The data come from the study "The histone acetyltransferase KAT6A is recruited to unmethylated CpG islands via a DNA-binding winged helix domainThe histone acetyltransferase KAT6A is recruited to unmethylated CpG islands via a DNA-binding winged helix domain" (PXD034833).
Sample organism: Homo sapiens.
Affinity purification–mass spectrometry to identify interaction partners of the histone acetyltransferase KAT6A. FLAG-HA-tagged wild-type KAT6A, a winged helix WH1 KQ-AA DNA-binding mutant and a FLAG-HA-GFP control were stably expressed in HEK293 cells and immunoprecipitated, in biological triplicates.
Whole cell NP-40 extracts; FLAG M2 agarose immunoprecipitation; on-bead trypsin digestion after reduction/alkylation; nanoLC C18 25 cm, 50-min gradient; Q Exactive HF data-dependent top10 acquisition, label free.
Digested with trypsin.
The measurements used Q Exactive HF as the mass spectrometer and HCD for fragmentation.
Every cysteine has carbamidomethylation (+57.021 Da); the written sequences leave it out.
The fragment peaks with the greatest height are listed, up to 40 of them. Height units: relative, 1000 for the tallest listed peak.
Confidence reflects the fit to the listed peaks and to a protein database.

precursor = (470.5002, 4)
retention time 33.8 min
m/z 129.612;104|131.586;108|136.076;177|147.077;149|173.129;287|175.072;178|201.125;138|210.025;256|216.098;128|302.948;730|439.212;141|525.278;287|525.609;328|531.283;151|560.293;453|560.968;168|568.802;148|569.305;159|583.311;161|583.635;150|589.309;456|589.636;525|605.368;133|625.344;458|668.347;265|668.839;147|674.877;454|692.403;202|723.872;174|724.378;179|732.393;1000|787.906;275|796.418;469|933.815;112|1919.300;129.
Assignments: y5 (605.37), y6 +S (692.40), y9++ +RCQ (568.80), y10++ +L (625.34), y11++ +V (674.88), y12++ +D (732.39), y13++ +Q (796.42), y13+++ (531.28), y14+++ +S (560.29), y15+++ +S (589.31), b2 +LS (201.13), y12-NH3++ (723.87), y13-NH3++ (787.91), a2 (173.13), internal-SS-CO (147.08), internal-SS (175.07), internal-SQ (216.10), y9++ isotope (569.31), y12-NH3++ isotope (724.38)
Leading candidate: LSSQDVLRCQSSSKRK
Reliability: near certain, 99%
Modified residues: only the fixed ones
Elemental formula: C75H135N27O27S
Calculated mass: 1877.9741 Da
Precursor error: -1.3 ppm
Explained intensity: 60%
Backbone bonds with an ion: 9 of 15
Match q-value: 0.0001
Species: Homo sapiens
Precursor neutral mass: 1877.972 Da
Stretches of unproven order: R8-Q10, S12-K16